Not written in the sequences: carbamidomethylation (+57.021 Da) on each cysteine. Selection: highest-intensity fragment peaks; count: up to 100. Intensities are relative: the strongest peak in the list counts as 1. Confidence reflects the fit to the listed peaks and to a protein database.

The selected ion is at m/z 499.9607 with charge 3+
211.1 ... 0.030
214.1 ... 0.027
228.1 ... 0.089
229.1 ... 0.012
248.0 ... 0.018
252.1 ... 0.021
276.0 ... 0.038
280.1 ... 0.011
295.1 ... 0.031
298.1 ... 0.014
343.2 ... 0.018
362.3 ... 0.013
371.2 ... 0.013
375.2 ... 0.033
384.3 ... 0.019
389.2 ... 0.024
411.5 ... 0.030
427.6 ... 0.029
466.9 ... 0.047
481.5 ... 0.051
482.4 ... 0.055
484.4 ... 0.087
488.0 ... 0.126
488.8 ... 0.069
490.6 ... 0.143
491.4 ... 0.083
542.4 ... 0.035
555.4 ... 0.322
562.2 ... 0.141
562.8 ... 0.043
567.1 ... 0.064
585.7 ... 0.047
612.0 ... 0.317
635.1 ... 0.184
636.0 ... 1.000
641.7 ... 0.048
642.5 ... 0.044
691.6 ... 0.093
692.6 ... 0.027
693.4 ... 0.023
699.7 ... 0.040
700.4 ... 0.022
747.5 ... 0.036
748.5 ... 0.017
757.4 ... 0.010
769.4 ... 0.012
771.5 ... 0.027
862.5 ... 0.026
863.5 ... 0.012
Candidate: VQFGVLSPDELK[Label:2H(4)]R[Label:13C(6)], near certain, 99%
PTMs: a SILAC label on K12 and a heavy SILAC label on R13
Formula: C61[13C]6H106[2H]4N18O20
Mass error: +0.4 ppm
Intensity explained: 45%
Cleavages seen: 4 of 12
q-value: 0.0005
Protein match: DNA-directed RNA polymerase II subunit RPB1 (POLR2A, P24928)
Residues: 21-33
Species: Homo sapiens
Order taken from the database: V1-Q2, G4-V5, L6-D9, E10-R13
Peak assignments: 211.1 = b2-NH3; 228.1 = b2; 484.4 = y8++; 555.4 = y4; 562.2 = y10++; 636.0 = y11++

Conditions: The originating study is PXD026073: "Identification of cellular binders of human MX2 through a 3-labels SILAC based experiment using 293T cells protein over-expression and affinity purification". Sample from Homo sapiens. Sample conditions: strain: 293T; material: cell lysate; extract: streptavidin affinity purification. Enzymatic digestion was performed using trypsin. These spectra were measured on LTQ Orbitrap Velos. Fragment tolerance: 0.5 m/z.